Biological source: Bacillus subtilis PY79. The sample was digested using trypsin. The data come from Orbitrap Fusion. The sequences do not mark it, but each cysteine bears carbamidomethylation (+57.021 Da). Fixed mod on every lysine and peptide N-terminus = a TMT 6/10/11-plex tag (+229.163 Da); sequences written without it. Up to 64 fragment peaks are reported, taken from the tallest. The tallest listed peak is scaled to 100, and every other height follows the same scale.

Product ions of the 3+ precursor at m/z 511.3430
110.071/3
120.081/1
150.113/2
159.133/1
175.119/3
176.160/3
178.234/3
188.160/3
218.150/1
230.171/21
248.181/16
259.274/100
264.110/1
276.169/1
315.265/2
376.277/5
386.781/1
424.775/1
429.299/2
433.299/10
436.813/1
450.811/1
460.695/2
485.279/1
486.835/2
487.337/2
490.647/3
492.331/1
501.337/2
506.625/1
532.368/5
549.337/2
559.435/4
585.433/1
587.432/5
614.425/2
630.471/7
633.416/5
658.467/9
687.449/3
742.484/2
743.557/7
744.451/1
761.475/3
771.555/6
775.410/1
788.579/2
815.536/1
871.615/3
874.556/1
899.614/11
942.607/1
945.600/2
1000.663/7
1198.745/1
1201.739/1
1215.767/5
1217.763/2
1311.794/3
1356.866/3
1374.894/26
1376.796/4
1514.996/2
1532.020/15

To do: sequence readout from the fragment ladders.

The neutral mass of the precursor (m/z 511.3430, 3+) is 1531.007 Da.

y-ion series, C-terminus onward, starting at 19.018 (water plus a proton):
y1 376.277: +357.259 = K(+229.16)
y2 433.299: +57.022 = G
y3 532.368: +99.069 = V
y4 633.416: +101.048 = T
y5 761.475: +128.059 = Q
y6 874.556: +113.081 = L/I
y7 945.600: +71.044 = A
Spacing between the final y ion and MH+: 586.41 = K(+229.16) with the terminal +229.16

Take a proton (1.007) as the start and read the b series from the N-terminus:
b1 587.432: +586.425 = K(+229.16) with the terminal +229.16
b2 658.467: +71.035 = A
b3 771.555: +113.088 = L/I
b4 899.614: +128.059 = Q
b5 1000.663: +101.049 = T
From the end of the b ladder to the whole peptide (MH+, less water): 513.34 = a mass that would fit K(+229.16) + R

The peptide matched here is KALQTVGK; its mass is calculated as 1531.007 Da. Caveat: nothing in these steps tells L from I.

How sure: 99%
Fragment annotation:
230.171 whole tag
1532.020 prec
899.614 b4
433.299 y2
658.467 b2
743.557 a3
630.471 a2
1000.663 b5
771.555 b3
633.416 y4
587.432 b1
532.368 y3
376.277 y1
559.435 a1
871.615 a4
761.475 y5
945.600 y7
874.556 y6
744.451 y5-NH3